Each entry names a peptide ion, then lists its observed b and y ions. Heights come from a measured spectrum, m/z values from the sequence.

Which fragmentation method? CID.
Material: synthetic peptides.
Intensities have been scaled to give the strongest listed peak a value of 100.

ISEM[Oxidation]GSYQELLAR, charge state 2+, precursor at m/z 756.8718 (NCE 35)
(1399.652,4) <y12>, (1338.625,15) <b12>, (1312.620,9) <y11>, (1267.588,27) <b11>, (1183.578,34) <y10>
(1154.503,29) <b10>, (1041.419,13) <b9>, (1036.542,100) <y9>, (979.521,37) <y8>, (912.377,14) <b8>
(892.489,58) <y7>, (784.318,8) <b7>, (729.425,67) <y6>, (700.330,52) <y12(2+)>, (656.814,47) <y11(2+)>
(621.255,5) <b6>, (601.367,42) <y5>, (592.292,33) <y10(2+)>, (534.223,6) <b5>, (518.775,3) <y9(2+)>
(490.264,4) <y8(2+)>, (477.201,18) <b4>, (472.324,39) <y4>, (359.240,49) <y3>, (330.166,3) <b3>
(246.156,30) <y2>

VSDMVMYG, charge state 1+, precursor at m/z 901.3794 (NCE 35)
(826.347,100) <b7>, (663.284,47) <b6>, (532.244,24) <b5>, (469.212,2) <y4>, (433.175,14) <b4>
(370.143,1) <y3>, (302.135,2) <b3>

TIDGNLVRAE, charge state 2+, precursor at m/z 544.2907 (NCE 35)
(940.521,20) <b9>, (873.442,76) <y8>, (869.484,19) <b8>, (758.416,17) <y7>, (713.383,13) <b7>
(701.394,9) <y6>, (614.314,18) <b6>, (587.351,21) <y5>, (501.230,10) <b5>, (493.767,1) <y9(2+)>
(474.267,70) <y4>, (470.764,100) <b9(2+)>, (437.225,3) <y8(2+)>, (435.246,5) <b8(2+)>, (387.187,3) <b4>
(375.199,49) <y3>, (351.201,6) <y6(2+)>, (330.166,3) <b3>, (219.098,8) <y2>, (215.139,13) <b2>

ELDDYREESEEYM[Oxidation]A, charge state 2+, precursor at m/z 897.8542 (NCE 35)
(1558.618,55) <b12>, (1552.574,4) <y12>, (1437.547,4) <y11>, (1395.555,54) <b11>, (1322.521,10) <y10>
(1266.512,60) <b10>, (1159.457,9) <y9>, (1137.469,22) <b9>, (1050.438,46) <b8>, (1003.356,10) <y8>
(921.395,8) <b7>, (874.313,4) <y7>, (853.330,100) <b13(2+)>, (833.333,3) <y13(2+)>, (792.352,15) <b6>
(779.813,37) <b12(2+)>, (776.791,6) <y12(2+)>, (745.271,31) <y6>, (719.277,2) <y11(2+)>, (698.281,9) <b11(2+)>
(658.239,8) <y5>, (636.251,3) <b5>, (633.760,1) <b10(2+)>, (569.238,4) <b9(2+)>, (529.196,10) <y4>
(473.188,3) <b4>, (400.154,26) <y3>, (358.161,3) <b3>

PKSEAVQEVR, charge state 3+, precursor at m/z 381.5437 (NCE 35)
(701.394,2) <y6>, (630.357,3) <y5>, (612.335,20) <b6>, (531.289,100) <y4>, (523.285,6) <y9(2+)>
(513.267,18) <b5>, (484.756,13) <b9(2+)>, (459.238,10) <y8(2+)>, (442.230,8) <b4>, (435.222,16) <b8(2+)>
(403.230,57) <y3>, (370.701,22) <b7(2+)>, (351.201,2) <y6(2+)>, (315.682,15) <y5(2+)>, (313.187,2) <b3>
(306.671,55) <b6(2+)>, (274.187,24) <y2>, (266.148,24) <y4(2+)>, (257.137,32) <b5(2+)>, (226.155,4) <b2>
(175.119,14) <y1>

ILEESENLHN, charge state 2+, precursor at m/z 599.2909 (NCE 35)
(1084.491,5) <y9>, (1065.521,4) <b9>, (971.406,100) <y8>, (928.462,9) <b8>, (842.364,47) <y7>
(815.378,4) <b7>, (713.321,49) <y6>, (701.335,12) <b6>, (626.289,18) <y5>, (572.293,28) <b5>
(542.749,37) <y9(2+)>, (533.264,23) <b9(2+)>, (497.247,37) <y4>, (486.207,42) <y8(2+)>, (485.261,23) <b4>
(421.686,5) <y7(2+)>, (383.204,11) <y3>, (357.164,18) <y6(2+)>, (356.218,18) <b3>, (270.120,12) <y2>
(227.175,46) <b2>

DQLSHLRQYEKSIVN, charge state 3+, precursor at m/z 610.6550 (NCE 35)
(1270.617,2) <b10>, (980.505,2) <y8>, (978.512,1) <b8>, (857.965,7) <y14(2+)>, (852.446,5) <y7>
(850.453,30) <b7>, (849.452,86) <b14(2+)>, (799.918,23) <b13(2+)>, (793.936,100) <y13(2+)>, (743.376,19) <b12(2+)>
(737.394,96) <y12(2+)>, (699.860,22) <b11(2+)>, (694.352,26) <b6>, (693.878,19) <y11(2+)>, (689.383,7) <y6>
(635.812,10) <b10(2+)>, (625.349,13) <y10(2+)>, (581.268,13) <b5>, (571.291,12) <b9(2+)>, (568.807,13) <y9(2+)>
(560.340,29) <y5>, (490.756,9) <y8(2+)>, (489.759,10) <b8(2+)>, (444.209,3) <b4>, (432.245,2) <y4>
(426.727,3) <y7(2+)>, (425.730,6) <b7(2+)>, (357.177,5) <b3>, (244.093,19) <b2>, (232.129,3) <y2>

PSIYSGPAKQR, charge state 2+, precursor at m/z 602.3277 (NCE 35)
(1106.595,4) <y10>, (1029.536,4) <b10>, (1019.563,9) <y9>, (906.479,78) <y8>, (901.478,11) <b9>
(773.383,3) <b8>, (743.416,100) <y7>, (702.346,2) <b7>, (656.384,64) <y6>, (553.801,62) <y10(2+)>
(548.271,5) <b5>, (515.272,5) <b10(2+)>, (510.285,58) <y9(2+)>, (502.310,8) <y4>, (461.239,14) <b4>
(453.743,25) <y8(2+)>, (451.243,3) <b9(2+)>, (431.272,11) <y3>, (372.212,9) <y7(2+)>, (328.696,3) <y6(2+)>
(303.178,11) <y2>, (298.176,21) <b3>, (185.092,5) <b2>, (175.119,6) <y1>

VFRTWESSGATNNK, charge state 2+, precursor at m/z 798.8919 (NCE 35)
(1450.671,29) <b13>, (1336.628,35) <b12>, (1222.585,48) <b11>, (1194.539,35) <y11>, (1121.537,77) <b10>
(1093.491,29) <y10>, (1050.500,26) <b9>, (993.479,39) <b8>, (907.412,29) <y9>, (906.447,42) <b7>
(819.415,100) <b6>, (778.369,84) <y8>, (749.358,29) <y13(2+)>, (725.839,26) <b13(2+)>, (691.337,39) <y7>
(690.372,48) <b5>, (675.823,19) <y12(2+)>, (668.818,23) <b12(2+)>, (611.796,6) <b11(2+)>, (604.305,35) <y6>
(597.773,42) <y11(2+)>, (561.272,6) <b10(2+)>, (547.283,16) <y5>, (525.754,16) <b9(2+)>, (504.293,13) <b4>
(497.243,6) <b8(2+)>, (476.246,29) <y4>, (454.209,6) <y9(2+)>, (403.245,16) <b3>, (389.688,6) <y8(2+)>
(375.199,19) <y3>, (261.156,10) <y2>